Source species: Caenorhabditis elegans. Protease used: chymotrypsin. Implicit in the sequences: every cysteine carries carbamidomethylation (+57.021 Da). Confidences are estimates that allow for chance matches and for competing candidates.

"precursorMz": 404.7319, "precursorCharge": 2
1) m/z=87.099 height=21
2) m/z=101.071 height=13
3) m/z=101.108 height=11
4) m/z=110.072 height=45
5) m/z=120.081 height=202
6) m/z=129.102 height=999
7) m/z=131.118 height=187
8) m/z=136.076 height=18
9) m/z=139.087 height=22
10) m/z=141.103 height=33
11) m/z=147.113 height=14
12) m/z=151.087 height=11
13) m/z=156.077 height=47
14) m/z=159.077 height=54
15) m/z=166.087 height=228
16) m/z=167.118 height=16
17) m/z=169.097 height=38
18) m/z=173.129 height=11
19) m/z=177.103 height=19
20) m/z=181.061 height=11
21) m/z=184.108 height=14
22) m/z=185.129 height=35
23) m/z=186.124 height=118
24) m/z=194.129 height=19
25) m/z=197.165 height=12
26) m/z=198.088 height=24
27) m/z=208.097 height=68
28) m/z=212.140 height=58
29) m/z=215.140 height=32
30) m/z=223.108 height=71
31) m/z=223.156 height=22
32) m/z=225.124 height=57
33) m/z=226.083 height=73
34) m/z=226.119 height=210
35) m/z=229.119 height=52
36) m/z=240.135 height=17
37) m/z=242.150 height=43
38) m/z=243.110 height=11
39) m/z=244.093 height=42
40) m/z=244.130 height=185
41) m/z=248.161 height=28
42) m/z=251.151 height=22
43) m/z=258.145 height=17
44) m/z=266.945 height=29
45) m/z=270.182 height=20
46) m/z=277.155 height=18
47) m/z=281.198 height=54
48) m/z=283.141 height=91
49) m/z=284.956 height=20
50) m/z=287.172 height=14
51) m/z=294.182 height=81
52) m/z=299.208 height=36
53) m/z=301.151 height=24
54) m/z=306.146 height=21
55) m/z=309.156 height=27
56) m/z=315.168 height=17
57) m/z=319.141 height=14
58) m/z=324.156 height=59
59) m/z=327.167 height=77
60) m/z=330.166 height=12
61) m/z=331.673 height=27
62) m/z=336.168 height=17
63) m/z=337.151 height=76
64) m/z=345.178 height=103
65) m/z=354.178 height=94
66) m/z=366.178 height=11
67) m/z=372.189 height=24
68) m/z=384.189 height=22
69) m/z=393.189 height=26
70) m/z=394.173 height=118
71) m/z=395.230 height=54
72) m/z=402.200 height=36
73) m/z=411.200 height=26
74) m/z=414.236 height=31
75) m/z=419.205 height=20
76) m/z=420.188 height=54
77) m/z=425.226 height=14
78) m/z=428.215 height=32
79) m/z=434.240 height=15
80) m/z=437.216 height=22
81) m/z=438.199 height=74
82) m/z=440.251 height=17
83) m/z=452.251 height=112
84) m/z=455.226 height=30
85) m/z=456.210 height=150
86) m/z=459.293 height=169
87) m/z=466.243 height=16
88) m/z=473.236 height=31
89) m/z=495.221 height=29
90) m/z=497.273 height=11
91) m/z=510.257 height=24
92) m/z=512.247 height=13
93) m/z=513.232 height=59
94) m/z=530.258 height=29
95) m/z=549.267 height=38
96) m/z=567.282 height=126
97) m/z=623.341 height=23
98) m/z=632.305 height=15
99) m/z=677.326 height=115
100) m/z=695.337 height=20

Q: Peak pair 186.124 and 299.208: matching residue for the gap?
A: Measured gap 113.084 versus residue mass 113.084: a match to leucine or isoleucine (L/I).

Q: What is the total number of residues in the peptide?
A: A total of 7 residues.

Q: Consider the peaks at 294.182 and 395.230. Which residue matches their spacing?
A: They sit 101.048 apart, and that matches threonine (T) (residue mass 101.048).

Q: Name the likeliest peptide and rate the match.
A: GKLDTKF - highly likely, 95%

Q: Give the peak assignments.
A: immonium K at 101.108, immonium F at 120.081, y1 at 166.087, b2-NH3 at 169.097, b2 at 186.124, b5 2+ at 258.145, y2-NH3 at 277.155, b3-H2O at 281.198, y2 at 294.182, b3 at 299.208, y3 at 395.230, b4 at 414.236, b5-H2O at 497.273, y4 at 510.257, y5 at 623.341

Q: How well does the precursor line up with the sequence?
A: Against the calculated m/z of 404.7318, the error is +0.2 ppm.